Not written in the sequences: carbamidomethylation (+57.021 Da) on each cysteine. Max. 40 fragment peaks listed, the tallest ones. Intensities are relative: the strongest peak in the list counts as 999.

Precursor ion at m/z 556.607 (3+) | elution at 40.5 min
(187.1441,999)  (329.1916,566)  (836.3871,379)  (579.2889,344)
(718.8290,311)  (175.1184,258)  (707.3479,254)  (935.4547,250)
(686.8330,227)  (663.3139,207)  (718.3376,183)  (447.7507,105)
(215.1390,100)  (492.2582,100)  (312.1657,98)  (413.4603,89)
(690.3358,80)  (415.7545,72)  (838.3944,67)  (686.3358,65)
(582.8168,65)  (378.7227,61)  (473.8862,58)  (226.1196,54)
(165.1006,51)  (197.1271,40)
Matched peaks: y1 +R (175.1184), y3 +PG (329.1916), y3++ (165.1006), y4 +Y (492.2582), y5 +S (579.2889), y6 +Q (707.3479), y7 +E (836.3871), y8 +V (935.4547), y11++ +M[Oxidation]DK (663.3139), b2 +TL (215.1390), b12++ (718.8290), y3-NH3 (312.1657), y12-H2O++ (718.3376), b2-H2O (197.1271), a2 (187.1441)
Best candidate: TLQM[Oxidation]DKVEQSYPGR
Match probability: 0.99
Modified residues: oxidation on M4
Molecular formula: C70H114N20O25S
Matched intensity: 81%
Bond coverage: 10 of 13
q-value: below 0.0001
Protein's organism: Mus musculus
Observed mass: 1666.799 Da
Residues whose order the peaks leave open: T1-L2, M4-K6

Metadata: Source organism: Mus musculus. The sample: strain: conditionally immortalized mouse podocyte line; material: differentiated podocytes (cultured cells); treatment: dasatinib; dose: 2 µM; time: 1 h treatment; extract: phosphotyrosine immunoprecipitation, in-gel trypsin digest. Proteolytic enzyme: trypsin. The mass spectrometer was Q Exactive.